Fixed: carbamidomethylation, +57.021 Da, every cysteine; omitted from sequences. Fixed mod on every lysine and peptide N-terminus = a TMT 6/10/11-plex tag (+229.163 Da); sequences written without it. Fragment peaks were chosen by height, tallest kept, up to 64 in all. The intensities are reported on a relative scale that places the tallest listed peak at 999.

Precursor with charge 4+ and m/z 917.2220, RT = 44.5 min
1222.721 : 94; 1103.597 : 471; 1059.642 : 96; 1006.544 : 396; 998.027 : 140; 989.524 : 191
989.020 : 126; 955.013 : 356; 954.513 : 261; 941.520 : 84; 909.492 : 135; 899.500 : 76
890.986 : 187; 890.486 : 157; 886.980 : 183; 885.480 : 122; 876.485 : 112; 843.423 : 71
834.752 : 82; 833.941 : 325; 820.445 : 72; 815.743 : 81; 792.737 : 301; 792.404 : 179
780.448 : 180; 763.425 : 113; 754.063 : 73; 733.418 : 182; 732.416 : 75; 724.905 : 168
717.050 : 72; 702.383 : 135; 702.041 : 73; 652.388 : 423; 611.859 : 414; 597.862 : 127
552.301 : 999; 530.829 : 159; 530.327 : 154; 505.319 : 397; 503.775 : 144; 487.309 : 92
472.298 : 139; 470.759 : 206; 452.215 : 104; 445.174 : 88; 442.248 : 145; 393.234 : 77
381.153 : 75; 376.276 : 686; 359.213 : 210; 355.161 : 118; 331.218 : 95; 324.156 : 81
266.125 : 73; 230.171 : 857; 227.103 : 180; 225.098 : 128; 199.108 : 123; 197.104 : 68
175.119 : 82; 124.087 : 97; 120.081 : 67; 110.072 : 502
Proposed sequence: EITEKYPEW(diox)LQSHQDSTPPEQFEK (prob. 0.90)
Modified residues: dioxidation on W9
Share of listed intensity explained: 84%
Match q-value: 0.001
Source protein: Peroxisomal biogenesis factor 19 (Pex19, Q8VCI5)
Observed mass: 3664.859 Da
Residues whose order the peaks leave open: T3-E4, P7-E8, H13-Q14, S16-T17
Fragment assignments: y7++ (552.301) | cleaved tag (230.171) | y1 (376.276) | immonium H (110.072) | y7 (1103.597) | y3 (652.388) | b6++ (611.859) | y2 (505.319) | y6 (1006.544) | b11++ isotope (955.013) | b9++ (833.941) | b15+++ isotope (792.737) | b11++ (954.513) | b1 (359.213) | y6-NH3 (989.524) | b10++ isotope (890.986) | y4 (780.448) | internal PE (227.103) | b15+++ (792.404) | b8++ (724.905) | b5++ isotope (530.829) | b10++ (890.486) | b5++ (530.327) | y6++ (503.775) | b12++ (998.027) | b2 (472.298) | y5 (909.492) | b4 (702.383) | internal SH (225.098) | b12-H2O++ (989.020) | internal TP (199.108) | internal PEQ (355.161) | y4-NH3 (763.425) | internal PPEQ (452.215) | b5 (1059.642) | a1 (331.218) | b6 (1222.721) | y2-H2O (487.309) | internal PEW(diox) (445.174) | internal PPE (324.156) | internal HQD (381.153) | internal HQ (266.125) | b14+++ (754.063) | internal SH-CO (197.104) | immonium F (120.081)

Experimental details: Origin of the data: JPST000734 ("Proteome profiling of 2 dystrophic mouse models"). Sample organism: Mus musculus. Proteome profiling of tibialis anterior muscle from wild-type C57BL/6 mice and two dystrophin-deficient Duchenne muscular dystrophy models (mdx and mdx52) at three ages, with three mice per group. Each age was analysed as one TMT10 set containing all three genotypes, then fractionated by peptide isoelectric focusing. Sample conditions: strain: C57BL/6 background; material: tibialis anterior muscle; health: mixed: healthy and Duchenne muscular dystrophy models; time: 16 weeks of age; multiplexed genotypes: wild type, mdx, mdx52 (3 mice each); fraction: IEF fraction 43. The protease here was trypsin. Setup: Q Exactive, HCD.